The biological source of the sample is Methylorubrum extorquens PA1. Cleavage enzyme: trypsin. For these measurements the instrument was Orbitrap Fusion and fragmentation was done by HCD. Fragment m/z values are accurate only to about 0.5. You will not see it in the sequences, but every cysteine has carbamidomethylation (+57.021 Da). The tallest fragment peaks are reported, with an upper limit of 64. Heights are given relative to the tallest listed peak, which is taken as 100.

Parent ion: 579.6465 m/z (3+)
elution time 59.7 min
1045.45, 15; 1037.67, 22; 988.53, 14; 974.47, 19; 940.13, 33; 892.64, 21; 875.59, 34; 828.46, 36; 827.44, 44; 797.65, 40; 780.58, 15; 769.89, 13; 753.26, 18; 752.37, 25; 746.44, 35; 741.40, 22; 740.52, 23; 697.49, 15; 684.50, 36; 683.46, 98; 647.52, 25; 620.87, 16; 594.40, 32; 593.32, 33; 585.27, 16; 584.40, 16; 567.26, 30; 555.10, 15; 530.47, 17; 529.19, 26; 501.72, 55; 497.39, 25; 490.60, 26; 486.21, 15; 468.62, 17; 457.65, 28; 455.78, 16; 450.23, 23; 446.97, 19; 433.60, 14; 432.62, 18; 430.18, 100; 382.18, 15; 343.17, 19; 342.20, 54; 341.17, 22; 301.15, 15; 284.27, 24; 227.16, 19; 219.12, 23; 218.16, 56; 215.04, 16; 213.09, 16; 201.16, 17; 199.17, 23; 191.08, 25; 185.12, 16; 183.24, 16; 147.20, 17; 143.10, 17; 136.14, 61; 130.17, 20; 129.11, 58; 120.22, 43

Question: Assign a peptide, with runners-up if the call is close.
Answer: {"KVLENVNLSFYPDAK": "99%"}

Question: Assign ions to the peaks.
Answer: 120.22 immonium F, 129.11 y1-18, 136.14 immonium Y, 147.20 y1, 201.16 y2-17, 218.16 y2, 341.17 b3, 342.20 b6^2, 430.18 y4, 446.97 b8-18^2, 455.78 b8^2, 584.40 b5, 593.32 y5, 683.46 b6, 684.50 b6 isotope, 740.52 y6, 827.44 y7